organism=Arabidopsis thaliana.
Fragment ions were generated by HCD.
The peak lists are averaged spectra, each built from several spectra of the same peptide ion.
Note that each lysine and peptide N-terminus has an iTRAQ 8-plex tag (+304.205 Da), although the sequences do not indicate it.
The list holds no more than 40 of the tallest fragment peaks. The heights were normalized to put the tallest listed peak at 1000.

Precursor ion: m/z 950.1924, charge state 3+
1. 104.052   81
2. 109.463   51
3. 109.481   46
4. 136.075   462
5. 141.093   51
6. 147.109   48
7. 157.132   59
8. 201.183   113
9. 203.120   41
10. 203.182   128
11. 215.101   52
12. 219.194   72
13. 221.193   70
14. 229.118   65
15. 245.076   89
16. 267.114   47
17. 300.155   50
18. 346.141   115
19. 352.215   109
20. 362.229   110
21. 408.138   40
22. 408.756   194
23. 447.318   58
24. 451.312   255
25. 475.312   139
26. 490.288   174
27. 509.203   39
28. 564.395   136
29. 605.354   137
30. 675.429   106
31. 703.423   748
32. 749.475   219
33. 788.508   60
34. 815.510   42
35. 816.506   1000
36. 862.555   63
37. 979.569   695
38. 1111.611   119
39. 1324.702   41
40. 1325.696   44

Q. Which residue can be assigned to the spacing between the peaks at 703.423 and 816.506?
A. Delta = 113.083; match: leucine or isoleucine (L/I) (residue mass 113.084).

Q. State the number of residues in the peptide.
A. 20 residues in total.

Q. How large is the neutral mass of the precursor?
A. It is 2847.555 Da, since (m/z − 1.00728) × 3 gives that value.

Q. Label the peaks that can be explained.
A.
451.312 y1
564.395 y2
749.475 y4
862.555 y5
362.229 b1
475.312 b2
703.423 b4
816.506 b5
979.569 b6
1324.702 b9
675.429 y3-NH3
447.318 a2
788.508 a5
215.101 int(VD)
229.118 int(EV)
245.076 int(DE)
300.155 int(DAI)
346.141 int(MVD)
408.138 int(DEY)
509.203 int(YMVD)
104.052 Imm-M
136.075 Imm-Y
1325.696 b9 13C

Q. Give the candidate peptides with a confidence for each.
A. GIEVLYMVDAIDEYAIGQLK, firm

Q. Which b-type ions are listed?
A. b1, b2, b4, b5, b6 and b9.

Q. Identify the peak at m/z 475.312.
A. What appears at m/z 475.312 is b2, namely the first 2 residues (GI), charge 1+.